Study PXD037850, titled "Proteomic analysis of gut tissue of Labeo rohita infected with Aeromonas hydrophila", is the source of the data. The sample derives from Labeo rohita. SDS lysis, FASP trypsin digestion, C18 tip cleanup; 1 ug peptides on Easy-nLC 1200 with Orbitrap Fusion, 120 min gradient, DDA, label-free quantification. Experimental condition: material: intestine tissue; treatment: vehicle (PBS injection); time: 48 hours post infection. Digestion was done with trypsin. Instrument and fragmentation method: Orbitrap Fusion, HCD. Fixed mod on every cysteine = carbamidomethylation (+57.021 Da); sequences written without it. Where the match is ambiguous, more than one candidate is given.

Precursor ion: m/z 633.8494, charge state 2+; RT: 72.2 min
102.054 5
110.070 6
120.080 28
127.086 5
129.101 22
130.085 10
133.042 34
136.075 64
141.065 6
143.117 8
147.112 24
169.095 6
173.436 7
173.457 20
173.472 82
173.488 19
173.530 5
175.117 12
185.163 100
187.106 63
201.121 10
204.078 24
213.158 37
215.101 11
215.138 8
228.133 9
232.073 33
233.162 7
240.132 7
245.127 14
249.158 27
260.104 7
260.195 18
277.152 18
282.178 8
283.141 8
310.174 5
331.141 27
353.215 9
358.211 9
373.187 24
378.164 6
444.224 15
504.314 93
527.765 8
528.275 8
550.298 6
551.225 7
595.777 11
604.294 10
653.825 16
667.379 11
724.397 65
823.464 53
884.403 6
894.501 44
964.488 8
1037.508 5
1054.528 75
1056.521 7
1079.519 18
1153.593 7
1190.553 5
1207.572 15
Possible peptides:
1. IVCAVGYPFLK	almost certain
Theoretical neutral mass: 1265.6842 Da; Precursor mass error: +0.0 ppm; Bonds covered: 9 of 10; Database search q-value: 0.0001; Protein: Integrin alpha-1 (ROHU_024312, A0A498MJY7); Location: 1068-1078; Organism: Labeo rohita; Residues the ladder does not order: P8-F9
Interpreted peaks: 185.16 is a2, 504.31 is y4, 1054.53 is y9, 724.40 is y6, 136.08 is imm Y, 823.46 is y7, 894.50 is y8, 213.16 is b2, 133.04 is imm C(cam), 232.07 is CA internal, 120.08 is imm F, 331.14 is VCA internal, 147.11 is y1, 373.19 is b3, 204.08 is CA-CO internal, 129.10 is y1-H2O, 260.20 is y2, 444.22 is b4, 245.13 is PF internal, 667.38 is y5, 130.09 is y1-NH3, 358.21 is PFL internal, 228.13 is AVG internal, 527.77 is y9++, 260.10 is VC internal, 1153.59 is y10, 1037.51 is y9-NH3